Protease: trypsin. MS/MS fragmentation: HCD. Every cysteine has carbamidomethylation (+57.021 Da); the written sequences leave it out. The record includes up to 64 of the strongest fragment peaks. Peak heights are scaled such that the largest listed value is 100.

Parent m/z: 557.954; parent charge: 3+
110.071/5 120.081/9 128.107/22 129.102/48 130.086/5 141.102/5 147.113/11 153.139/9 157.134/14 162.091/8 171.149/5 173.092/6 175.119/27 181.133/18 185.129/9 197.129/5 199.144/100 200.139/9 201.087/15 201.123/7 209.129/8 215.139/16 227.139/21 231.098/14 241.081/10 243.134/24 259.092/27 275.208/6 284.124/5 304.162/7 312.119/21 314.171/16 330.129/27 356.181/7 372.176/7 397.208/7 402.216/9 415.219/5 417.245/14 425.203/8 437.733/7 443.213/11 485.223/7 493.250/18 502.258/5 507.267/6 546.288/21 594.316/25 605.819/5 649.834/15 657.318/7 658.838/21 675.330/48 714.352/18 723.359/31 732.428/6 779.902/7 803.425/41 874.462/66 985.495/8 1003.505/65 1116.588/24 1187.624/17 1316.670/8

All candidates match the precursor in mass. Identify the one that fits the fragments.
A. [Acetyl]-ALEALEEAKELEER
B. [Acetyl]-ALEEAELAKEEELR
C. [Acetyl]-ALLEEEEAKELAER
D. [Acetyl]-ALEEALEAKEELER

The answer is D, [Acetyl]-ALEEALEAKEELER. Matched b and y ions stand at 16 for A, 19 for B, 5 for C and 22 for D.

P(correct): 99%
Peak labels: y(1) 175.119; y(2) 304.162; y(3) 417.245; y(3) 2+ 209.129; y(4) 546.288; y(5) 675.330; y(6) 803.425; y(6) 2+ 402.216; y(7) 874.462; y(7) 2+ 437.733; y(8) 1003.505; y(8) 2+ 502.258; y(9) 1116.588; y(10) 1187.624; y(10) 2+ 594.316; y(11) 1316.670; y(11) 2+ 658.838; y(12) 2+ 723.359; y(13) 2+ 779.902; b(2) 227.139; b(3) 356.181; b(4) 485.223; y(5)-H2O 657.318; y(8)-H2O 985.495; y(8)-H2O 2+ 493.250; y(11)-H2O 2+ 649.834; y(12)-H2O 2+ 714.352; a(2) 199.144; internal AL-CO 157.134; internal EA-CO 173.092; internal AL 185.129; internal AK 200.139; internal EA 201.087; internal LE-CO 215.139; internal EE-CO 231.098; internal EE-H2O 241.081; internal LE 243.134; internal EE 259.092; internal EEA-H2O 312.119; internal EAL 314.171; internal EEA 330.129; internal LEE 372.176; internal LEEA 443.213